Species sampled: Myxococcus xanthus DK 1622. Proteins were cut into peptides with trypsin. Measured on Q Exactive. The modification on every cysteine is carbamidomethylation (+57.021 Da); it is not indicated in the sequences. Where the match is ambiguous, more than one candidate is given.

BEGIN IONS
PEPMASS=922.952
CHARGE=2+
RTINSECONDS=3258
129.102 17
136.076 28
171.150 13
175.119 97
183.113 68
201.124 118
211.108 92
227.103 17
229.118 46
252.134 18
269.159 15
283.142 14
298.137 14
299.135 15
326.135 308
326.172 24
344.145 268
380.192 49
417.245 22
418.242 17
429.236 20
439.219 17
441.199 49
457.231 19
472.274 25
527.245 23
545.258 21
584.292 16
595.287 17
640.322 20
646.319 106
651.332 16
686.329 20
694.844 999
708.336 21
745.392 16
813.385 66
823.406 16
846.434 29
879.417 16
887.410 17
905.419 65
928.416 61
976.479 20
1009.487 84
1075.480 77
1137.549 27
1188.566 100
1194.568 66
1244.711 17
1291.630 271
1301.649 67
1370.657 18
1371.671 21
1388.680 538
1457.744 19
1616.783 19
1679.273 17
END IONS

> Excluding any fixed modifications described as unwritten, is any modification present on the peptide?
The answer is no.

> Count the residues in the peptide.
Residues: 16.

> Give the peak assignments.
136.076 immonium Y, 175.119 y1, 201.124 a2, 211.108 b2-H2O, 229.118 b2, 252.134 PPG internal, 283.142 PGQ internal, 326.135 b3-H2O, 326.172 DLP internal, 344.145 b3, 380.192 PPGQ internal, 417.245 y3, 429.236 a4, 439.219 b4-H2O, 457.231 b4, 646.319 y11^2, 651.332 b6, 686.329 y12-NH3^2, 694.844 y12^2, 745.392 y6, 846.434 y7, 1009.487 y8, 1137.549 y9, 1194.568 y10, 1291.630 y11, 1370.657 y12-H2O, 1371.671 y12-NH3, 1388.680 y12, 1616.783 y14

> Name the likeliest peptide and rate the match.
{"EVDLPPGQYTQAELER": "very strong, 99%"}
Likely interfering peptide: EATSGVILFDHEEVGSR (2+, m/z 923.45): 418.242 y4, 545.258 b6, 813.385 y7, 928.416 y8, 1075.480 y9, 1188.566 y10, 1301.649 y11, 1457.744 y13